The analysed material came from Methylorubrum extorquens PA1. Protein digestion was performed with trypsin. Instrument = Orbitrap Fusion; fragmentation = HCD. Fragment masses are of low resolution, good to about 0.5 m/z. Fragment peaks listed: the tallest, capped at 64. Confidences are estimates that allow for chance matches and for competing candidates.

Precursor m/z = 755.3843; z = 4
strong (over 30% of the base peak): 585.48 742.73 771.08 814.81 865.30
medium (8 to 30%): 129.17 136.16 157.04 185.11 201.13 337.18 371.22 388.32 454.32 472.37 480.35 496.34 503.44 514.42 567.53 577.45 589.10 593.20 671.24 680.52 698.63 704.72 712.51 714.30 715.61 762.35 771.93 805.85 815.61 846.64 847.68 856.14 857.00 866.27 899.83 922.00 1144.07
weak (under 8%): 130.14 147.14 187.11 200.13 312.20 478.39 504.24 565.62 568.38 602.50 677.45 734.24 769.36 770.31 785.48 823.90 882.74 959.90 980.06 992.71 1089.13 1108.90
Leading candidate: ALADTIISGGYDITSGGTDNHLMLVDLQK
Certainty: 0.99
Modifications: none; Formula: C130H212N34O46S; Precursor error: +2.2 ppm; Explained intensity: 57%; Cleavages seen: 18 of 28; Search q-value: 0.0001; From protein: Serine hydroxymethyltransferase (glyA, A9VYW6); Species: Methylorubrum extorquens
Assignments: y_1 +K (147.14); y_3 +LQ (388.32); y_4 +D (503.44); y_5 +V (602.50); y_6 +L (715.61); y_7 +M (846.64); y_8++ +L (480.35); y_12++ (714.30); y_13++ +G (742.73); y_14++ +G (771.08); y_14+++ (514.42); y_15++ +S (814.81); y_16++ +T (865.30); y_20++ (1089.13); b_5 (472.37); b_6 +I (585.48); b_7 +I (698.63); b_8 +S (785.48); b_18++ (847.68); y_16-H2O++ (856.14); b_5-H2O (454.32); b_6-H2O (567.53); b_7-H2O (680.52); imm. Y (136.16); y_4 isotope (504.24); b_6-H2O isotope (568.38)